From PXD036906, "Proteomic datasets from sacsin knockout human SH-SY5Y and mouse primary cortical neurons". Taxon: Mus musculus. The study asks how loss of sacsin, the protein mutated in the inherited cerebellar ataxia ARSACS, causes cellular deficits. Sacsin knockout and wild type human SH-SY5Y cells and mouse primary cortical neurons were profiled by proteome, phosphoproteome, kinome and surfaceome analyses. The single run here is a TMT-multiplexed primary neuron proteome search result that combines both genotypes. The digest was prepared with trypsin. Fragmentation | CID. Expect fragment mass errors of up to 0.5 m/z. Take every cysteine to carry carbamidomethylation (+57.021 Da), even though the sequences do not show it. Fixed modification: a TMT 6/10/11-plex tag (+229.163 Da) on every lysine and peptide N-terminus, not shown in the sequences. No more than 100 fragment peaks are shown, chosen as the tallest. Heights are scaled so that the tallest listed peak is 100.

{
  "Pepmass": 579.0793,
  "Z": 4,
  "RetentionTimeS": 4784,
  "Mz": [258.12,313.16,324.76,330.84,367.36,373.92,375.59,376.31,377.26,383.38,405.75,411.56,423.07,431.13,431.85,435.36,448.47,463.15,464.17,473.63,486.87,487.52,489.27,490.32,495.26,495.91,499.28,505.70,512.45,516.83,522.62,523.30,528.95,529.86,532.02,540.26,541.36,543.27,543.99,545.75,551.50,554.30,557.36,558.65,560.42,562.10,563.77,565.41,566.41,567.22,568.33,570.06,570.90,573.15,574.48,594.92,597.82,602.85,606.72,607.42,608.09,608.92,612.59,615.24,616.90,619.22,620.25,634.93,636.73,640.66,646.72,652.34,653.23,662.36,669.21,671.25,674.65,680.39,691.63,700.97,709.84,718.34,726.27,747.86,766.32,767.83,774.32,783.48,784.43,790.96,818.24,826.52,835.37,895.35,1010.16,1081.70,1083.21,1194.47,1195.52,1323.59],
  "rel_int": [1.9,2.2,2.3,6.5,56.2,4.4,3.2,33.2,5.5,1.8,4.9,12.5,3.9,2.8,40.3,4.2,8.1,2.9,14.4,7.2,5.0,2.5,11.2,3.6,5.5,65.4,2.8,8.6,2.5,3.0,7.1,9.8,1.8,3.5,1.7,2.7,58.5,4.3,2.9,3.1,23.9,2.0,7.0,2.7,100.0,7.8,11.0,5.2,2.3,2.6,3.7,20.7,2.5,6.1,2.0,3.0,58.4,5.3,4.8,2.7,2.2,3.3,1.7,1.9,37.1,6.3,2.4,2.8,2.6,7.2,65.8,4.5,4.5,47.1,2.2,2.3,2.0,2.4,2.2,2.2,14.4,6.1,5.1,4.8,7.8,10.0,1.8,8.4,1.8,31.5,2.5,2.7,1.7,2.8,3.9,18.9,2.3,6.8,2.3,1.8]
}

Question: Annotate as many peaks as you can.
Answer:
376.31	y1
367.36	y2^2
431.85	y3^2
495.91	y4^2
560.42	y5^2
616.90	y6^2
709.84	y8^2
646.72	y12^3
448.47	b5^2
505.70	b6^2
1081.70	b7
541.36	b7^2
597.82	b8^2
1323.59	b9
662.36	b9^2
790.96	b11^2

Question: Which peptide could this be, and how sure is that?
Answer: FIEFEDALEQEKK, 0.99